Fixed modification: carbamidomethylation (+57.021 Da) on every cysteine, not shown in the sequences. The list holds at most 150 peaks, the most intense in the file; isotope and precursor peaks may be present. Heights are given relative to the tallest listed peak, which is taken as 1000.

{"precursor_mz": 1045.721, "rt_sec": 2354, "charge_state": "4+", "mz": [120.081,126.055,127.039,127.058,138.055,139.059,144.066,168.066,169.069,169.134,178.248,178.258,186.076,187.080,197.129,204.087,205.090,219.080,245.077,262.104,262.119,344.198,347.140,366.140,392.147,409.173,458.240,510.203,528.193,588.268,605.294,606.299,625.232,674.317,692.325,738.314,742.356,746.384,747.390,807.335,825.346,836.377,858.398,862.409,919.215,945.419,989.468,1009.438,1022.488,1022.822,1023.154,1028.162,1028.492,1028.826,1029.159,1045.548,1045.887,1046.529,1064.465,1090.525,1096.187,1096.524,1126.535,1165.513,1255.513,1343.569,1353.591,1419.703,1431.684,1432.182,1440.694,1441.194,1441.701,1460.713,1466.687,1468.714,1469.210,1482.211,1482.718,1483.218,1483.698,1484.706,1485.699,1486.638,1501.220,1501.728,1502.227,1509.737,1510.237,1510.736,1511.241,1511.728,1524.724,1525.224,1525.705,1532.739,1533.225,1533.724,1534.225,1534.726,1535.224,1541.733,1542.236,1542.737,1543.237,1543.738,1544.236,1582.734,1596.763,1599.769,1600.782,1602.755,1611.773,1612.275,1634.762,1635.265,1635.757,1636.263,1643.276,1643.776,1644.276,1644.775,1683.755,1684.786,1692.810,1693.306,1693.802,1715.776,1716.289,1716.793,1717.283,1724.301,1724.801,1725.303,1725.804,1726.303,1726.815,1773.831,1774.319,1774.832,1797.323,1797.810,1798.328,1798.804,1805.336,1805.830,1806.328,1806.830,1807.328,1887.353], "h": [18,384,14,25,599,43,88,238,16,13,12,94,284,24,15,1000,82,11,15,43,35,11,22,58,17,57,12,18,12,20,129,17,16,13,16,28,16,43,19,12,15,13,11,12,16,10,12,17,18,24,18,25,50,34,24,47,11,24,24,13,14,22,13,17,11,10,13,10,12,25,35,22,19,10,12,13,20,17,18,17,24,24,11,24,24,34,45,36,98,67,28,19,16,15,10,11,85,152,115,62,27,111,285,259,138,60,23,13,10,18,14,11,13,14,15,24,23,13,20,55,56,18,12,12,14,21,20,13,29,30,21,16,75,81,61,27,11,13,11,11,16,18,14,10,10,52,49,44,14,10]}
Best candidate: QFN[+1298.4760]STFRSVSELPIM[+15.9949]HQDWLNGKE isolated at M+2, probability 90%
Mods: an N-glycan of composition HexNAc4Hex3 on N3 and oxidation on M15
Chemical formula: C177H273N39O75S
Theoretical neutral mass: 4176.8468 Da
Measured neutral mass: 4178.855 Da (M+2 peak)
Residues whose order the peaks leave open: Q1-E11, P13-M15, Q17-D18, W19-E24
Identified fragments: 746.384: y6, 989.468: y8, 1126.535: y9, 1483.698: y12, 742.356: y12^2, 1596.763: y13, 1419.703: y12-CH4SO, 1466.687: y12-NH3, 138.055: ox HexNAc fragment, 144.066: ox HexNAc fragment, 168.066: ox HexNAc-2H2O, 186.076: ox HexNAc-H2O, 204.087: ox HexNAc, 366.140: ox HexHexNAc, 528.193: ox Hex2HexNAc, 1028.162: Y1^3, 1541.733: Y1^2, 1643.276: Y2^2, 1724.301: Y3^2, 1805.336: Y4^2, 262.119: internal FN, 120.081: imm. F, 139.059: ox HexNAc fragment+i, 169.069: ox HexNAc-2H2O+i, 187.080: ox HexNAc-H2O+i, 205.090: ox HexNAc+i, 747.390: y6+i, 1028.492: Y1^3+i, 1028.826: Y1^3+2i, 1029.159: Y1^3+3i, 1484.706: y12+i, 1485.699: y12+2i, 1542.236: Y1^2+i, 1542.737: Y1^2+2i, 1543.237: Y1^2+3i, 1643.776: Y2^2+i, 1644.276: Y2^2+2i, 1644.775: Y2^2+3i, 1724.801: Y3^2+i, 1725.303: Y3^2+2i, 1725.804: Y3^2+3i, 1805.830: Y4^2+i, 1806.328: Y4^2+2i, 1806.830: Y4^2+3i

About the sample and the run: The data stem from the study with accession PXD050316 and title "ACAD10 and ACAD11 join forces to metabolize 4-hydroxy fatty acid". Source species: Homo sapiens. The sample: material: cell lysate affinity pull-down; extract: anti-HA pull-down. The digest was prepared with Glu-C. Fragmentation: HCD; instrument: Orbitrap Fusion Lumos.